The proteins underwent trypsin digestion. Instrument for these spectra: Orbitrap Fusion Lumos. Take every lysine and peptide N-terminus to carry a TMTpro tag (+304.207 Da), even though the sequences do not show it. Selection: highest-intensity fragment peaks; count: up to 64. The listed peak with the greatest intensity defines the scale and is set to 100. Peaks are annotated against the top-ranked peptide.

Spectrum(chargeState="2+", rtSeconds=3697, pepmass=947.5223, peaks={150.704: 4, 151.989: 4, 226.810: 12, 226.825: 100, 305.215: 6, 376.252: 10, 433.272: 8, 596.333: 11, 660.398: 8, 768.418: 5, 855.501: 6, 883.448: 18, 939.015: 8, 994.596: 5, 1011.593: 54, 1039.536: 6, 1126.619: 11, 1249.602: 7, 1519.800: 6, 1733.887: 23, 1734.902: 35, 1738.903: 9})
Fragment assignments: y8 855.501; y10 1011.593; y11 1126.619; b1 376.252; b2 433.272; b3 596.333; b5 768.418; b6 883.448; b8 1039.536; parent-NH3++ 939.015; whole tag 305.215
ID: AGYTAN[+0.9840]GVPANISVVR
ID confidence: high, 90%
Calculated mass: 1893.0281 Da
Explained intensity: 40%
Backbone bonds with an ion: 6 of 15
Order not shown by the fragments: T4-A5, G7-V8, P9-R16